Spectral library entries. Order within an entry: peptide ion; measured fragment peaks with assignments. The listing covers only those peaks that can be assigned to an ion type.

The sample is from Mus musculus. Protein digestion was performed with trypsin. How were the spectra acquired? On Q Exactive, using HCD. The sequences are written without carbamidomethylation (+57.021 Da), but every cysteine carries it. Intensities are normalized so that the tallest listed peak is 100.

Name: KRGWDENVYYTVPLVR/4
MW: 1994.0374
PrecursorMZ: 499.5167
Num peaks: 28
173.1286 7 int. TV-CO
175.1194 14 y1
183.1493 9 int. PL-CO
201.1239 4 int. TV
211.1450 5 int. PL
242.6664 31 y4(2+)
257.1619 5 y2-NH3
274.1867 9 y2
310.2126 2 int. VPL
387.2708 11 y3
435.1996 3 b7-NH3(2+)
443.7118 6 b7(2+)
467.2996 6 y4-NH3
484.3250 100 y4
484.7379 5 b8-NH3(2+)
493.2480 16 b8(2+)
574.7791 16 b9(2+)
583.3978 5 y5
643.3302 6 b5
656.3105 4 b10(2+)
684.4427 6 y6
697.8285 11 b11-H2O(2+)
706.8421 2 b11(2+)
772.3743 2 b6
886.4142 6 b7
957.4963 4 a8
985.4899 10 b8
1148.5486 4 b9
Reliability: confident

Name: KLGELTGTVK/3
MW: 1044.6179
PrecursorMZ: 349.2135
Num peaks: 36
74.0610 51 y1(2+)
84.0453 9 imm(E-H2O)
84.0816 98 imm(K-NH3)
86.0973 100 imm(L/I)
101.1081 3 a1
102.0556 5 imm(E)
129.1027 43 y1-H2O
130.0868 19 y1-NH3
141.0664 4 int. TG-H2O
143.1178 3 int. LG-CO
147.1132 33 y1
159.0768 8 int. TG
171.1135 5 int. LG
193.6246 4 y4-H2O(2+)
242.1133 5 int. TGT-H2O
242.1867 5 b2
244.1457 6 y5-H2O(2+)
246.1818 15 y2
253.1537 6 y5(2+)
260.1255 5 int. TGT
300.1560 8 int. LGE
343.2108 5 parent-H2O(3+)
347.2299 7 y3
386.2405 17 y4-H2O
400.2571 7 a4
404.2516 42 y4
410.2419 7 b4-H2O
411.2264 5 b4-NH3
428.2517 31 b4
487.2906 7 y5-H2O
505.2997 28 y5
513.3406 9 a5
523.3278 6 b5-H2O
541.3358 19 b5
600.3767 3 y6-H2O
786.4387 6 y8-H2O
Reliability: confident

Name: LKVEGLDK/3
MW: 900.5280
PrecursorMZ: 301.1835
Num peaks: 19
72.0817 68 imm(V)
84.0452 18 imm(E-H2O)
84.0816 51 imm(K-NH3)
86.0973 100 imm(L/I)
101.1080 4 imm(K)
102.0557 19 imm(E)
129.1028 54 y1-H2O
130.0869 11 y1-NH3
147.1132 24 y1
242.1868 4 b2
262.1403 17 y2
375.2248 3 y3
385.7244 2 y7-H2O(2+)
386.2174 11 y7-NH3(2+)
394.7296 16 y7(2+)
432.2470 8 y4
543.2770 4 y5-H2O
561.2888 6 y5
660.3573 6 y6
Reliability: confident